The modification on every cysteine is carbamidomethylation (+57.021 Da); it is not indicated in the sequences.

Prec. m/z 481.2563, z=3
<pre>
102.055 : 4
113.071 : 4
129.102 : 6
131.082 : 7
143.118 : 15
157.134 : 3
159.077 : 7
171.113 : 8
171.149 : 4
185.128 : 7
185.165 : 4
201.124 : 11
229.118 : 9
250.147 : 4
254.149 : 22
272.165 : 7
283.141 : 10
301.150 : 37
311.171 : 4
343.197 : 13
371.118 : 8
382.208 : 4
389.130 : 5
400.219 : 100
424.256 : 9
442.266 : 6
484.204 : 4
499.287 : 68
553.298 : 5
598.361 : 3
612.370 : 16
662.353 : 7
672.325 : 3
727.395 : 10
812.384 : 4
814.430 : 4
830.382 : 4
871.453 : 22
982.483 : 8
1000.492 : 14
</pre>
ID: GTIAVEGSDLVVN[-17.0265]GK [75%] or another sequence or form [25%]
Precursor neutral mass: 1440.747 Da
Ions assigned:
301.150 y3 +N[-17.0265]GK
400.219 y4 +V
499.287 y5 +V
250.147 y5++
612.370 y6 +L
727.395 y7 +D
814.430 y8 +S
871.453 y9 +G
1000.492 y10 +E
159.077 b2 +GT
343.197 b4 +IA
442.266 b5 +V
830.382 b9
129.102 y1-H2O
283.141 y3-H2O
382.208 y4-H2O
982.483 y10-H2O
254.149 b3-H2O
424.256 b5-H2O
553.298 b6-H2O
812.384 b9-H2O
131.082 a2
143.118 int(AV-CO)
157.134 int(IA-CO)
171.113 int(AV)
185.128 int(IA)
201.124 int(VE-CO)
229.118 int(VE)
389.130 int(EGSD)
102.055 imm(E)

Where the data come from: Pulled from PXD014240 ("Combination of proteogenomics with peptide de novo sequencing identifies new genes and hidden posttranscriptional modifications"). Organism(s): Sordaria macrospora. Sample details: strain: R19027 (wild type); genotype: wild type; genome: PRJNA391581; material: mycelium; time: 7 days; medium: BMM liquid medium; method: trypsin digestion, pH 8. Digestion was done with trypsin.